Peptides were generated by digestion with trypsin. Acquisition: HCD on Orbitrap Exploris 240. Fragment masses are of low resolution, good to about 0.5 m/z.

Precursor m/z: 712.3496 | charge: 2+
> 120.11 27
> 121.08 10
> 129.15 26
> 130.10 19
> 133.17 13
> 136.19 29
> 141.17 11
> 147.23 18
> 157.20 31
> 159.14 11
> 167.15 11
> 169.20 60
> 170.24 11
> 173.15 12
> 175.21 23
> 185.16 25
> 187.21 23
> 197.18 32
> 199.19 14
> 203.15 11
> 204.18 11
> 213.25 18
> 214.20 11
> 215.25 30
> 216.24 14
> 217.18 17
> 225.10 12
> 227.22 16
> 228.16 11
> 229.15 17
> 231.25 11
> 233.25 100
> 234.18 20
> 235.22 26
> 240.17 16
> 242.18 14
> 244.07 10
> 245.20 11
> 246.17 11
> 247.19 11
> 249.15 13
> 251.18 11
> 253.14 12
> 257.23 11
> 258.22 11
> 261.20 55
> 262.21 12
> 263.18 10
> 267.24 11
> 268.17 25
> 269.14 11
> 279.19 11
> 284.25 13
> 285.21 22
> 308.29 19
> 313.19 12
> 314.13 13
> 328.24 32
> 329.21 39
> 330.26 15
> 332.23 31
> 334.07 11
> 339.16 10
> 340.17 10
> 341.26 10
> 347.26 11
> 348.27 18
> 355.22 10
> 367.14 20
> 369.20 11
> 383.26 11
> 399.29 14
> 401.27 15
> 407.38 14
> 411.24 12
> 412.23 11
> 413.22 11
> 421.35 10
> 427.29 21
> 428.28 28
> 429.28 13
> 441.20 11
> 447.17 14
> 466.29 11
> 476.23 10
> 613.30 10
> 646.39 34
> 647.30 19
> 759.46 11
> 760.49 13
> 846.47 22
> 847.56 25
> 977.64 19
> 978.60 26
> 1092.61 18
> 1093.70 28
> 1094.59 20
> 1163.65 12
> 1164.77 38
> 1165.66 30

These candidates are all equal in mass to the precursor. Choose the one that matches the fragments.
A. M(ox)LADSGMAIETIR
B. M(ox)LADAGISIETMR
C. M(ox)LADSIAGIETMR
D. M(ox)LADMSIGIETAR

Chosen: D (M(ox)LADMSIGIETAR). Looking at matched b and y ions, we get 7 for A, 8 for B, 9 for C and 13 for D.

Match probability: 99%
Fragment ions: 233.25 a2 | 261.20 b2 | 329.21 y3-H2O | 646.39 y6 | 332.23 b3 | 157.20 y1-H2O | 120.11 a1 | 175.21 y1 | 846.47 y8 | 977.64 y9 | 1092.61 y10 | 229.15 y2-NH3 | 447.17 b4 | 314.13 b3-H2O | 1163.65 y11 | 246.17 y2 | 347.26 y3 | 759.46 y7 | 476.23 y4